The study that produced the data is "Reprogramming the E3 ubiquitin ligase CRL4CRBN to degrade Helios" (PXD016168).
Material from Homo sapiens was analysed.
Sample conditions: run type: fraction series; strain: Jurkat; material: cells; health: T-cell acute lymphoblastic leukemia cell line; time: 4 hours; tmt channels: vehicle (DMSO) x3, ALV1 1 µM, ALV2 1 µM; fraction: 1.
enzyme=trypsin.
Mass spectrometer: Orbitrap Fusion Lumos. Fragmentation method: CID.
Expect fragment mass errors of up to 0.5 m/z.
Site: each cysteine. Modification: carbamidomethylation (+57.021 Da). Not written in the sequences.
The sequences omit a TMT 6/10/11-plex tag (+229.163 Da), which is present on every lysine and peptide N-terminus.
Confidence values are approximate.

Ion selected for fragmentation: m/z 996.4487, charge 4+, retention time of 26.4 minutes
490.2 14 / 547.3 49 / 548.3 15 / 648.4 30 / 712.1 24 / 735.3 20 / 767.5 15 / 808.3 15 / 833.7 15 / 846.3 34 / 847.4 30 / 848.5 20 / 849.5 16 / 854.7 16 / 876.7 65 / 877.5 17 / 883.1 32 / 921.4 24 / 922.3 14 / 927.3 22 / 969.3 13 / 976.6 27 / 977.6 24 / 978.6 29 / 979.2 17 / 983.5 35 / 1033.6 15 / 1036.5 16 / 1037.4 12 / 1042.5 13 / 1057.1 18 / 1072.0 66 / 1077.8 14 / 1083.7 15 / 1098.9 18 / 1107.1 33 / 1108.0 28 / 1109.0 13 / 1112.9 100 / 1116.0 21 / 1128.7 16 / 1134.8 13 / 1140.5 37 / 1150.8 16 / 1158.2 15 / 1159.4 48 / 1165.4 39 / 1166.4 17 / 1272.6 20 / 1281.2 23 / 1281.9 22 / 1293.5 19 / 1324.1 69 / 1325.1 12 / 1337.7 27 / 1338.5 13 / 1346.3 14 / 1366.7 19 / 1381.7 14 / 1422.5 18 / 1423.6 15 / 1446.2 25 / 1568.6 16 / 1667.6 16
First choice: GGTM(ox)TDLDEQEDESM(ox)ETTGKDEDENSTGNK
How sure: 99%
Mods: oxidation on M4 and oxidation on M15
Precursor error: -0.4 ppm
Explained intensity: 46%
Backbone bonds with an ion: 17 of 29
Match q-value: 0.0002
Protein: SWI/SNF complex subunit SMARCC2 (SMARCC2, Q8TAQ2)
Species: Homo sapiens
Order taken from the database: G1-D6, D12-E13, E16-T18, G19-K20, D21-D23, N29-K30
Annotated peaks: [(1324.1, "b(20) 2+"), (876.7, "y(12) 2+"), (547.3, "y(3)"), (1159.4, "y(17) 2+"), (1165.4, "b(9)"), (983.5, "y(22) 3+"), (648.4, "y(4)"), (978.6, "y(7)"), (1337.7, "y(10)"), (921.4, "b(7)"), (1281.2, "y(19) 2+"), (1116.0, "y(16) 2+"), (735.3, "y(5)"), (1293.5, "b(10)"), (1057.1, "b(17)-H2O 2+"), (1422.5, "b(11)"), (1166.4, "b(9) 13C"), (854.7, "y(19) 3+"), (1036.5, "b(8)"), (849.5, "y(6)"), (1423.6, "b(11) 13C"), (808.3, "b(6)"), (548.3, "y(3) 13C"), (490.2, "y(2)"), (922.3, "b(7) 13C"), (1042.5, "y(15) 2+"), (1338.5, "y(10) 13C"), (1037.4, "b(8) 13C")]